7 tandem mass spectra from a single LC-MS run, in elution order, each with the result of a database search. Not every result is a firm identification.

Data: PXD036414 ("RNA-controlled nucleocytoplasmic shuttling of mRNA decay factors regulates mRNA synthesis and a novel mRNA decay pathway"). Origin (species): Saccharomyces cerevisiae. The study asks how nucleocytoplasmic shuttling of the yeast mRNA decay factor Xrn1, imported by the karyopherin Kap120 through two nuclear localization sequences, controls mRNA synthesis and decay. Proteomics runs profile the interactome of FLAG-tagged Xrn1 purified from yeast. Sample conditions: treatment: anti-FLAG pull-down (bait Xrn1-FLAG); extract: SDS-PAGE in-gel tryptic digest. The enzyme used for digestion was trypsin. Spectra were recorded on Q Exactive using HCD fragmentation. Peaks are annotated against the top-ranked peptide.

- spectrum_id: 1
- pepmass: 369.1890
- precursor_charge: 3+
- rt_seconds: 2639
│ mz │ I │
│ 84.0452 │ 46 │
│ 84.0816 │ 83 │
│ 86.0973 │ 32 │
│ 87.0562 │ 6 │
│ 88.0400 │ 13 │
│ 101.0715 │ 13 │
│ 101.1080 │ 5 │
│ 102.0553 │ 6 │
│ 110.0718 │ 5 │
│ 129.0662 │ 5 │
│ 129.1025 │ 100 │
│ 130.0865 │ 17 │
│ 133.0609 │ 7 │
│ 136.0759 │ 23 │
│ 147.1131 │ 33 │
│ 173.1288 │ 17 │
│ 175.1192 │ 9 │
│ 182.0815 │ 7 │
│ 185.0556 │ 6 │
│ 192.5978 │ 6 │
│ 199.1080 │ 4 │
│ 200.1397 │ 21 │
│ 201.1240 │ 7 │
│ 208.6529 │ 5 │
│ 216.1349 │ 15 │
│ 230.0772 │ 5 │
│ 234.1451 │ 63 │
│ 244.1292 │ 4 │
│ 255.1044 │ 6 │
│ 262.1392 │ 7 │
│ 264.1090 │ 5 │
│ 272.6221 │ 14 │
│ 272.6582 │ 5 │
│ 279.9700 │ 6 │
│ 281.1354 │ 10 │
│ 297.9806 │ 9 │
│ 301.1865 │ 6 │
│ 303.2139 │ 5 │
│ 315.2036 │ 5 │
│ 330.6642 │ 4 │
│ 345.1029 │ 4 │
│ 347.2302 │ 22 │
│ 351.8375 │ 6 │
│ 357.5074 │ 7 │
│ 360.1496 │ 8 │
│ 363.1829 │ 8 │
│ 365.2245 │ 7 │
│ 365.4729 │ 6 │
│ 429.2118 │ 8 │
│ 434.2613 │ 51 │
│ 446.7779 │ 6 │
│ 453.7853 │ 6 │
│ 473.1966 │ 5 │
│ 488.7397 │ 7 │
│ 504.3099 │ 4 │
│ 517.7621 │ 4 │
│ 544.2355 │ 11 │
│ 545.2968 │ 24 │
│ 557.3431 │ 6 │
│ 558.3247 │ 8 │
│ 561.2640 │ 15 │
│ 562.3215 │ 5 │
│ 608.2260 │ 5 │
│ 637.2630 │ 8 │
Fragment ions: 147.1131 = y1 | 234.1451 = y2 | 347.2302 = y3 | 434.2613 = y4 | 562.3215 = y5 | 517.7621 = y9(2+) | 200.1397 = b2 | 429.2118 = b4 | 544.2355 = b5 | 272.6221 = b5(2+) | 129.1025 = y1-H2O | 130.0865 = y1-NH3 | 216.1349 = y2-H2O | 545.2968 = y5-NH3 | 272.6582 = y5-H2O(2+) | 330.6642 = y6-NH3(2+) | 264.1090 = b5-NH3(2+) | 363.1829 = parent-H2O(3+) | 345.1029 = internal N[Deamidated]ND | 473.1966 = internal KN[Deamidated]ND | 84.0452 = imm. Q-NH3 | 84.0816 = imm. K-NH3 | 86.0973 = imm. L/I | 87.0562 = imm. N | 88.0400 = imm. D | 101.0715 = imm. Q | 101.1080 = imm. K
Peptide: AKN[Deamidated]NDQSLSK (about even) or AKNN[Deamidated]DQSLSK (about even)
Positional isomers that this scan does not fully resolve.

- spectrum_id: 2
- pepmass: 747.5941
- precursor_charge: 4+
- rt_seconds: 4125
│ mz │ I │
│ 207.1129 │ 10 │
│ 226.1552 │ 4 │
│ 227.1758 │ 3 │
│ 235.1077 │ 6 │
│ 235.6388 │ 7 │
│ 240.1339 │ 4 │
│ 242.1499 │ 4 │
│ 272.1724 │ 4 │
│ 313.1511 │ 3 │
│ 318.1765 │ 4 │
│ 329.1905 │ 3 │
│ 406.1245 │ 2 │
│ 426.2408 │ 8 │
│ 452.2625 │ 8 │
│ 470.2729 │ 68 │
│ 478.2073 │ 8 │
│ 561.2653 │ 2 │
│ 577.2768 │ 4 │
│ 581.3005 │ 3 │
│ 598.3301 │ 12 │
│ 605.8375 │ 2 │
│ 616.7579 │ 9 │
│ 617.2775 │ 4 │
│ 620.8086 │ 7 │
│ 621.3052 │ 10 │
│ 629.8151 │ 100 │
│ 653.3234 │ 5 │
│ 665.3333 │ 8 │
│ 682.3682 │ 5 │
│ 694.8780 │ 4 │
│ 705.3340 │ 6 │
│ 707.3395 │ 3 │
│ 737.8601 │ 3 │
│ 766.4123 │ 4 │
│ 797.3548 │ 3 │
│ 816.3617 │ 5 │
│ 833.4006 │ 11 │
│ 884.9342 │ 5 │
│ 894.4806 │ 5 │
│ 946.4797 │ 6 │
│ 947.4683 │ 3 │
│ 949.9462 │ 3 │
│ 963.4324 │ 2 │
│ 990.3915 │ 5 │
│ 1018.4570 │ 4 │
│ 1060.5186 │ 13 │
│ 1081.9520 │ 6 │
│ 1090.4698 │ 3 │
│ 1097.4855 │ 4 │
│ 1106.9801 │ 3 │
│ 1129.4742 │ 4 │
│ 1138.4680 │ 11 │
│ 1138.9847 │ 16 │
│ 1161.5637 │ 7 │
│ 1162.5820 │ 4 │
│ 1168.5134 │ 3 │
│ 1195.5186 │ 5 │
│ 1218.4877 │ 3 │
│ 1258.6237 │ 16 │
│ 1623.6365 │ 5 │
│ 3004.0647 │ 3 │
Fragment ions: 272.1724 = y2 | 470.2729 = y4 | 235.6388 = y4(2+) | 598.3301 = y5 | 682.3682 = y12(2+) | 884.9342 = y15(2+) | 617.2775 = b5 | 990.3915 = b8 | 1218.4877 = b10 | 1623.6365 = b13 | 1138.4680 = b19(2+) | 452.2625 = y4-H2O | 581.3005 = y5-NH3 | 240.1339 = b2-H2O | 1129.4742 = b19-H2O(2+) | 406.1245 = internal EM[Oxidation]E | 653.3234 = internal PKPSEN
Peptide: EKETEEEDVEM[Oxidation]EEPKPSENLQPTPR with an M+1 precursor (highly likely)

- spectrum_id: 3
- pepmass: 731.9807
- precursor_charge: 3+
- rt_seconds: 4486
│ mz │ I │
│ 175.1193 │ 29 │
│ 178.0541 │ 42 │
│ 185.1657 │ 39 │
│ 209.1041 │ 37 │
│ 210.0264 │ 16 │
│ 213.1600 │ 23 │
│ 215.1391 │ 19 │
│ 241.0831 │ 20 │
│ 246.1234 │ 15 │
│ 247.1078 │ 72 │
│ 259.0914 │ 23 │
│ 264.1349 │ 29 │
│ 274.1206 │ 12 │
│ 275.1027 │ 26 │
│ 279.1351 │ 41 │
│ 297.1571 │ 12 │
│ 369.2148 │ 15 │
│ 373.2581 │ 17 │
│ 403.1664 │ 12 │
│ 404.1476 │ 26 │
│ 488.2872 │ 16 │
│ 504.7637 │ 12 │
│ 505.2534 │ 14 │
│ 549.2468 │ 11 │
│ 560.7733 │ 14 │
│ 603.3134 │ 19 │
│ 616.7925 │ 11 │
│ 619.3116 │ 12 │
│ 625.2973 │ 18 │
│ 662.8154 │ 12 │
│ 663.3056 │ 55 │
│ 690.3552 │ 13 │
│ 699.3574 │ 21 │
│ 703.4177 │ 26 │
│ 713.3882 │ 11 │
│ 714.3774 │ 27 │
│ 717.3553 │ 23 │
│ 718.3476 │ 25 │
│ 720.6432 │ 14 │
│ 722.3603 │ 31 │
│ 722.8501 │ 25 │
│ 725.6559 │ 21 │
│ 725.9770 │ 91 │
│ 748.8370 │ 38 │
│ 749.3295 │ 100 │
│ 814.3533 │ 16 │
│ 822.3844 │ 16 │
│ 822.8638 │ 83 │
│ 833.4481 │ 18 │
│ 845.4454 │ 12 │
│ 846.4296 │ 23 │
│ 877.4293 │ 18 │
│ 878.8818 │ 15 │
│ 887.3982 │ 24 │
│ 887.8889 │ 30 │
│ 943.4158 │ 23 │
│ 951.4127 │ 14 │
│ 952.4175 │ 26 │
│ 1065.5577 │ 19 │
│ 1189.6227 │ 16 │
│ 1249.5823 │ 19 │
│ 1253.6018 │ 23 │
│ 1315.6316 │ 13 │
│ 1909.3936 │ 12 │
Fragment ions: 175.1193 = y1 | 373.2581 = y3 | 488.2872 = y4 | 603.3134 = y5 | 717.3553 = y6 | 845.4454 = y7 | 504.7637 = y8(2+) | 663.3056 = y11(2+) | 749.3295 = y13(2+) | 822.8638 = y14(2+) | 814.3533 = y14-NH3(2+) | 878.8818 = y15-NH3(2+) | 274.1206 = b2-H2O | 275.1027 = b2-NH3 | 403.1664 = b3-H2O | 404.1476 = b3-NH3 | 264.1349 = a2 | 725.9770 = parent-H2O(3+)
Peptide: QYEEFGDSN[Deamidated]DYKNDDVVR (more likely than not) or QYEEFGDSNDYKN[Deamidated]DDVVR (less likely)
Positional isomers that this scan does not fully resolve.

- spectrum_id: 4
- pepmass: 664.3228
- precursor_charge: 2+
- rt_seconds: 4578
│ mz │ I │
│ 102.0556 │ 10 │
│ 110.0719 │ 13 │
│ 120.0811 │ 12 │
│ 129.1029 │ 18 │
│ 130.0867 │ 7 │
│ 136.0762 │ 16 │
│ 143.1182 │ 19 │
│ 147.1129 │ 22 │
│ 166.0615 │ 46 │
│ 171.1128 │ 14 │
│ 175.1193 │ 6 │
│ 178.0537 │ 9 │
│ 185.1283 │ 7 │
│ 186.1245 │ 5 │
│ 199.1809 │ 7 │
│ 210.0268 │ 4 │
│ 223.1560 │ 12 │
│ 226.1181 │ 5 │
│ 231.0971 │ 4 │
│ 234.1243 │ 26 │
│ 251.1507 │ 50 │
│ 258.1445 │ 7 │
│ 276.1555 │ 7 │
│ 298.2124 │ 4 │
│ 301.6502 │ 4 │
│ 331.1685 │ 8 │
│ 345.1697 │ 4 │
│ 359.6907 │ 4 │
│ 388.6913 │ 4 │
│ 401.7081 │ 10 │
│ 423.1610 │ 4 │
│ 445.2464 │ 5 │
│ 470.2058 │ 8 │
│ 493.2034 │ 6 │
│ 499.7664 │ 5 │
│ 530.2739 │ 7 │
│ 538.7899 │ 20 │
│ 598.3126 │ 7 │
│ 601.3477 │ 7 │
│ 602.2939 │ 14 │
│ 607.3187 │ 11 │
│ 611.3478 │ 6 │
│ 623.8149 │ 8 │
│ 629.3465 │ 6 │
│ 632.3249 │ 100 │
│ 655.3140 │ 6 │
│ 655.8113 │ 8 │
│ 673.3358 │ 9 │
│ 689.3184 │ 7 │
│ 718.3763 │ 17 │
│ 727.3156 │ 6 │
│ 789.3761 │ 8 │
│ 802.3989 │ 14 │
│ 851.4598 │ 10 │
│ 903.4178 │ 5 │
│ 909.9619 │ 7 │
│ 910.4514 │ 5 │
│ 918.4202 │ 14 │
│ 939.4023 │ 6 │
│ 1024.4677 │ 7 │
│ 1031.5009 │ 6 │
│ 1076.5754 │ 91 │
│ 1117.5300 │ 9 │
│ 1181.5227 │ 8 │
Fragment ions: 147.1129 = y1 | 276.1555 = y2 | 1024.4677 = y8 | 530.2739 = b4 | 629.3465 = b5 | 388.6913 = b6(2+) | 939.4023 = b7 | 470.2058 = b7(2+) | 1181.5227 = b9 | 129.1029 = y1-H2O | 130.0867 = y1-NH3 | 258.1445 = y2-H2O | 1117.5300 = b9-CH4SO | 601.3477 = a5 | 632.3249 = parent-CH4SO(2+) | 655.3140 = parent-H2O(2+) | 655.8113 = parent-NH3(2+) | 102.0556 = imm. E | 120.0811 = imm. F
Peptide: RFPEVM[Oxidation]M[Dioxidation]LEK (about even)

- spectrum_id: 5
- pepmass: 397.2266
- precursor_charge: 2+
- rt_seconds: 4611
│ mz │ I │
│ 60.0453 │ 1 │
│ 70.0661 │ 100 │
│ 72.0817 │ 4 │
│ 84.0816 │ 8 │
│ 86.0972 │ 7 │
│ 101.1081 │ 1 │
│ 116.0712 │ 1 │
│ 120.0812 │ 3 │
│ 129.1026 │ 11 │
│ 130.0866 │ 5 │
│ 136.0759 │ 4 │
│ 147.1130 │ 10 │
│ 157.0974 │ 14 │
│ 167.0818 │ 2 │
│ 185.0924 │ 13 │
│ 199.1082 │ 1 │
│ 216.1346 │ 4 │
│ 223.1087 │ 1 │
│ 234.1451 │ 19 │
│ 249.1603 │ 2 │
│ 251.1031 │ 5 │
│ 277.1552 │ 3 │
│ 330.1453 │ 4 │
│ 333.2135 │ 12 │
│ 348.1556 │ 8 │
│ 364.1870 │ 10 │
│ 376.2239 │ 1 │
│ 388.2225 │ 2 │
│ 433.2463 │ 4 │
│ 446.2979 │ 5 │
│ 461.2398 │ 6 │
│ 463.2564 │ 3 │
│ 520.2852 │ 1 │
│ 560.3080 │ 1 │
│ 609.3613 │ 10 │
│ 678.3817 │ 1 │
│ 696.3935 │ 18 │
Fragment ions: 147.1130 = y1 | 234.1451 = y2 | 333.2135 = y3 | 446.2979 = y4 | 609.3613 = y5 | 696.3935 = y6 | 185.0924 = b2 | 348.1556 = b3 | 461.2398 = b4 | 560.3080 = b5 | 129.1026 = y1-H2O | 130.0866 = y1-NH3 | 216.1346 = y2-H2O | 678.3817 = y6-H2O | 167.0818 = b2-H2O | 330.1453 = b3-H2O | 157.0974 = a2 | 433.2463 = a4 | 388.2225 = parent-H2O(2+) | 223.1087 = internal SY-CO | 249.1603 = internal YI-CO | 251.1031 = internal SY | 277.1552 = internal YI | 364.1870 = internal SYI | 376.2239 = internal YIV | 463.2564 = internal SYIV | 60.0453 = imm. S | 70.0661 = imm. P | 72.0817 = imm. V | 84.0816 = imm. K-NH3 | 86.0972 = imm. L/I | 101.1081 = imm. K | 136.0759 = imm. Y
Peptide: PSYIVSK (almost certain)

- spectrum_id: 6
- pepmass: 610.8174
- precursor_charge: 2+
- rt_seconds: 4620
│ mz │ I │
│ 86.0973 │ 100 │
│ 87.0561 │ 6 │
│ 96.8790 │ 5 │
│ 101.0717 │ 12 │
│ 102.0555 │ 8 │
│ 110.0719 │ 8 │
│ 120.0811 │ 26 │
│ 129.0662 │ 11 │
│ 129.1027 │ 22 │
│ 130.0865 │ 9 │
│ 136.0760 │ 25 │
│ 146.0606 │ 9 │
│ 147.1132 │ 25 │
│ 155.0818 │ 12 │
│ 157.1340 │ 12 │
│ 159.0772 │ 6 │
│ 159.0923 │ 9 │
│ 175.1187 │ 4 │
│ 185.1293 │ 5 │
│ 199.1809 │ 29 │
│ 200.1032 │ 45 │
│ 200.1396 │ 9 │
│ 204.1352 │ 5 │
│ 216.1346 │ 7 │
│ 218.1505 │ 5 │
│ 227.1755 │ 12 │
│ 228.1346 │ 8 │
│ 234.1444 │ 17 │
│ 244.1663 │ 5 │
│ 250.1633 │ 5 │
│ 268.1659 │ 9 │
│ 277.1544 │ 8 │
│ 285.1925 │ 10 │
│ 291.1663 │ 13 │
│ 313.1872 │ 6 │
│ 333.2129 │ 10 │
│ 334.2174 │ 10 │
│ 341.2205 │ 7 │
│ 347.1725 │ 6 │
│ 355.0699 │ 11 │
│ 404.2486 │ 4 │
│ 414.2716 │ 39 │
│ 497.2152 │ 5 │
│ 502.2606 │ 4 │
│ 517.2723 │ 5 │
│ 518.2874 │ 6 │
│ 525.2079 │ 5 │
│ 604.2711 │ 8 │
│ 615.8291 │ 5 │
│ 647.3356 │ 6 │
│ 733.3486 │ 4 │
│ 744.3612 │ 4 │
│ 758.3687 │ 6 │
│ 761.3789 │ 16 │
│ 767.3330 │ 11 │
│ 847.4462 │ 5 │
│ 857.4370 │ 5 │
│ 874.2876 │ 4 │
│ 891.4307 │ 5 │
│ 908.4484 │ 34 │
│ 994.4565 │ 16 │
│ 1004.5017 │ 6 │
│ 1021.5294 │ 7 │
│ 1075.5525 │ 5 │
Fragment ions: no ion series assigned
Peptide: no reliable match

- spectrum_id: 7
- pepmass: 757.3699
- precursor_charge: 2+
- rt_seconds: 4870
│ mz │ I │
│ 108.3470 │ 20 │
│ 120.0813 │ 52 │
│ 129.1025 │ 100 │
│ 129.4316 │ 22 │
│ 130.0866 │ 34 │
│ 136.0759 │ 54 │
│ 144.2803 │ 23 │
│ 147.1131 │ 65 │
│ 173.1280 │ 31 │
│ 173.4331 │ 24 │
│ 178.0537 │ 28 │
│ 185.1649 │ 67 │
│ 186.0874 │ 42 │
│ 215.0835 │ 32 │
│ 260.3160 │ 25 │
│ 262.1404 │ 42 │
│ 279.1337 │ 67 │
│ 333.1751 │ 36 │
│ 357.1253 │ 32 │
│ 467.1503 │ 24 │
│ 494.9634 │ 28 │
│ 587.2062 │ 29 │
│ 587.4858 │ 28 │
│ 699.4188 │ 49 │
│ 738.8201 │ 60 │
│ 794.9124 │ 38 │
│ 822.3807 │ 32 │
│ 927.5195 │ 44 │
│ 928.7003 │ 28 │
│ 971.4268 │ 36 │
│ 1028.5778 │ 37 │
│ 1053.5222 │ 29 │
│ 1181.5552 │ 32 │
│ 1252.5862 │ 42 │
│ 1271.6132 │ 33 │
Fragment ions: 147.1131 = y1 | 262.1404 = y2 | 333.1751 = y3 | 699.4188 = y6 | 927.5195 = y8 | 1028.5778 = y9 | 357.1253 = b3 | 587.2062 = b5 | 971.4268 = b8 | 1181.5552 = b10 | 1252.5862 = b11 | 129.1025 = y1-H2O | 130.0866 = y1-NH3
Peptide: C[Carbamidomethyl]VN[Ammonia-loss]ETLDRPLADK (more likely than not)